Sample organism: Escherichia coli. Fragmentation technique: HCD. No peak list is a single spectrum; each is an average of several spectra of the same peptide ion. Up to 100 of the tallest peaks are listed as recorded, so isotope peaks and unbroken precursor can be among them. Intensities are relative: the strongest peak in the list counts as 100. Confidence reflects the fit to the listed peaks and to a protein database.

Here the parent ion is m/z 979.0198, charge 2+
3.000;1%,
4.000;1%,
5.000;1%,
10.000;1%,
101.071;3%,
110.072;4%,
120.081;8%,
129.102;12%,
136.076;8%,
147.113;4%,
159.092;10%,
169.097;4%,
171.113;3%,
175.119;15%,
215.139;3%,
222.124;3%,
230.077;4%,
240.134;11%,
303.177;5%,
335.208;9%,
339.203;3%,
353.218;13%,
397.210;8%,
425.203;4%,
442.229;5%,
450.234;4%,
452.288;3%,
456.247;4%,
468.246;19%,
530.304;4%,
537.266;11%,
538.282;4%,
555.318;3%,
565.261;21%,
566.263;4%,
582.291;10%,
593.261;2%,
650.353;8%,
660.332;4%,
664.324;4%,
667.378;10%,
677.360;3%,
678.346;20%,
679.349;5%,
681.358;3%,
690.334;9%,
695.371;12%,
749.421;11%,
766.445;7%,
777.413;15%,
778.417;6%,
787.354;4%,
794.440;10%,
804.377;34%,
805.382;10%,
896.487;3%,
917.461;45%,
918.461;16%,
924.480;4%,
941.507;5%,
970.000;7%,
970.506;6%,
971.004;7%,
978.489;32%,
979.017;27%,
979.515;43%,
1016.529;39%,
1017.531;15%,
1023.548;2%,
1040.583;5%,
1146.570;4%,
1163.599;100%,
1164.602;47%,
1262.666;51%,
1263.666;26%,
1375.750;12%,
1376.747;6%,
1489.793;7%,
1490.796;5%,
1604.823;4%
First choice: E[-18.0106]KLDNLVFVINC[+57.0215]NLQR (firm, 99%)
Modified residues: cyclisation to pyroglutamate on E1 and carbamidomethylation on C12
Chemical formula: C86H141N25O25S
Protein: Pyruvate dehydrogenase E1 component (aceE, P0AFG8)
Location: 249-264
Order not shown by the fragments: E1-K2, N13-L14
Assignments:
immonium Q	101.071
immonium F	120.081
y1	175.119
b2-H2O	222.124
int DN	230.077
b2	240.134
y2	303.177
b3-H2O	335.208
b3	353.218
int DNLV	442.229
b4-H2O	450.234
int LDNL	456.247
b4	468.246
y4	530.304
b5-NH3	565.261
b5-NH3+i	566.263
b5	582.291
a6	667.378
b6-H2O	677.360
b6-NH3	678.346
b6-NH3+i	679.349
y5	690.334
b6	695.371
a7	766.445
b7-NH3	777.413
b7-NH3+i	778.417
y6-NH3	787.354
b7	794.440
y6	804.377
y6+i	805.382
y7	917.461
y7+i	918.461
b8-NH3	924.480
b8	941.507
p^2	979.017
p^2+i	979.515
y8	1016.529
y8+i	1017.531
b9-NH3	1023.548
b9	1040.583
y9-NH3	1146.570
y9	1163.599
y9+i	1164.602
y10	1262.666
y10+i	1263.666
y11	1375.750
y11+i	1376.747
y12	1489.793
y12+i	1490.796
y13	1604.823